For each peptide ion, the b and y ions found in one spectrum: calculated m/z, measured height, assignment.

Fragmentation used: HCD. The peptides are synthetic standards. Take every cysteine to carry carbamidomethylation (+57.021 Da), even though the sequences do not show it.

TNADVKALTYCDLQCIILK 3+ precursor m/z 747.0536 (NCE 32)
(147.113;64) "y1"
(187.144;9) "y3^2"
(216.098;100) "b2"
(260.197;56) "y2"
(287.135;23) "b3"
(373.281;37) "y3"
(402.162;28) "b4"
(486.365;20) "y4"
(501.230;18) "b5"
(581.802;11) "y9^2"
(629.325;8) "b6"
(646.396;73) "y5"
(676.811;9) "b12^2"
(700.362;18) "b7"
(774.454;67) "y6"
(813.446;27) "b8"
(869.965;9) "y14^2"
(887.538;48) "y7"
(914.494;29) "b9"
(919.499;8) "y15^2"
(1002.565;71) "y8"
(1012.531;11) "y17^2"
(1077.557;16) "b10"
(1162.596;66) "y9"
(1325.659;29) "y10"
(1352.615;9) "b12"
(1426.707;21) "y11"

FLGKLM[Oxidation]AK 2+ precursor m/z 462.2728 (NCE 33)
(147.113;100) "y1"
(218.150;15) "y2"
(261.160;16) "b2"
(332.197;16) "y6^2"
(365.185;10) "y3"
(388.739;32) "y7^2"
(478.269;15) "y4"
(606.364;11) "y5"
(663.386;72) "y6"
(776.470;11) "y7"

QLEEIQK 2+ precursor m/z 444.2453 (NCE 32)
(147.113;95) "y1"
(242.150;43) "b2"
(275.171;73) "y2"
(371.193;15) "b3"
(388.255;67) "y3"
(500.235;5) "b4"
(517.298;65) "y4"
(646.341;100) "y5"
(741.378;5) "b6"
(759.425;15) "y6"

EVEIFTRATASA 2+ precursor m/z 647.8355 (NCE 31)
(177.087;39) "y2"
(229.118;36) "b2"
(349.172;7) "y4"
(358.161;32) "b3"
(576.310;11) "y6"
(677.358;35) "y7"
(824.426;100) "y8"
(937.510;45) "y9"
(1047.547;13) "b9"
(1066.553;65) "y10"
(1118.584;9) "b10"

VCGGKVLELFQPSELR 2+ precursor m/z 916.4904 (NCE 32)
(175.119;11) "y1"
(260.106;20) "b2"
(288.203;16) "y2"
(317.128;8) "b3"
(374.149;11) "b4"
(417.246;2) "y3"
(502.244;24) "b5"
(504.278;3) "y4"
(601.330;83) "y5"
(714.397;13) "b7"
(729.389;25) "y6"
(729.919;5) "y12^2"
(758.430;2) "y13^2"
(786.941;7) "y14^2"
(843.439;12) "b8"
(866.956;21) "y15^2"
(876.457;42) "y7"
(956.523;10) "b9"
(989.541;47) "y8"
(1103.592;5) "b10"
(1118.584;54) "y9"
(1231.668;100) "y10"
(1330.737;57) "y11"
(1458.832;5) "y12"
(1515.853;3) "y13"
(1572.874;20) "y14"

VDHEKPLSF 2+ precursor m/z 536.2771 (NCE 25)
(166.086;17) "y1"
(215.103;4) "b2"
(253.118;29) "y2"
(352.162;13) "b3"
(410.222;12) "b7^2"
(429.229;100) "y7^2"
(453.738;23) "b8^2"
(463.255;12) "y4"
(481.204;11) "b4"
(486.743;40) "y8^2"
(591.350;10) "y5"
(609.299;8) "b5"
(720.393;18) "y6"
(819.436;23) "b7"
(857.452;11) "y7"
(906.468;8) "b8"
(972.479;3) "y8"

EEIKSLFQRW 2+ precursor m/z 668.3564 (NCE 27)
(259.092;36) "b2"
(372.177;14) "b3"
(482.772;29) "y7^2"
(489.257;7) "y3"
(539.314;57) "y8^2"
(566.311;21) "b9^2"
(603.835;7) "y9^2"
(636.325;29) "y4"
(749.409;21) "y5"
(836.441;100) "y6"
(964.536;36) "y7"
(1077.620;7) "y8"

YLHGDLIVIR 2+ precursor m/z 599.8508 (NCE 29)
(175.119;4) "y1"
(277.155;3) "b2"
(387.271;3) "y3"
(414.214;15) "b3"
(461.777;100) "y8^2"
(500.355;3) "y4"
(518.319;11) "y9^2"
(586.262;2) "b5"
(613.440;6) "y5"
(728.466;6) "y6"
(785.488;36) "y7"
(911.499;2) "b8"
(922.547;18) "y8"

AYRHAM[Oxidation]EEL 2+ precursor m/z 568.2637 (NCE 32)
(132.102;20) "y1"
(235.108;3) "b2"
(261.145;4) "y2"
(264.638;4) "b4^2"
(300.156;28) "b5^2"
(373.674;74) "b6^2"
(390.187;4) "y3"
(391.209;30) "b3"
(438.195;100) "b7^2"
(502.716;98) "b8^2"
(528.268;38) "b4"
(532.745;2) "y8^2"
(537.222;4) "y4"
(599.305;53) "b5"
(745.319;4) "y6"
(746.340;26) "b6"
(875.383;18) "b7"
(901.420;9) "y7"
(1004.425;13) "b8"
(1064.483;1) "y8"

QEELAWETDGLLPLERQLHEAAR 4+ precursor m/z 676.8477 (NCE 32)
(175.119;3) "y1"
(258.108;2) "b2"
(317.193;3) "y3"
(387.151;4) "b3"
(440.577;12) "y11^3"
(446.236;2) "y4"
(478.272;5) "y12^3"
(490.773;2) "y8^2"
(500.235;3) "b4"
(534.974;1) "y14^3"
(555.294;4) "y9^2"
(571.272;7) "b5"
(583.295;2) "y5"
(606.999;2) "y16^3"
(611.836;3) "y10^2"
(650.013;2) "y17^3"
(660.363;100) "y11^2"
(696.379;2) "y6"
(712.039;2) "y18^3"
(716.905;26) "y12^2"
(757.352;5) "b6"
(773.447;8) "y13^2"
(801.957;36) "y14^2"
(816.427;3) "y21^3"
(824.437;2) "y7"
(859.471;26) "y15^2"
(886.394;2) "b7"
(909.995;33) "y16^2"
(974.516;16) "y17^2"
(1103.074;1) "y19^2"
(1159.490;3) "b10"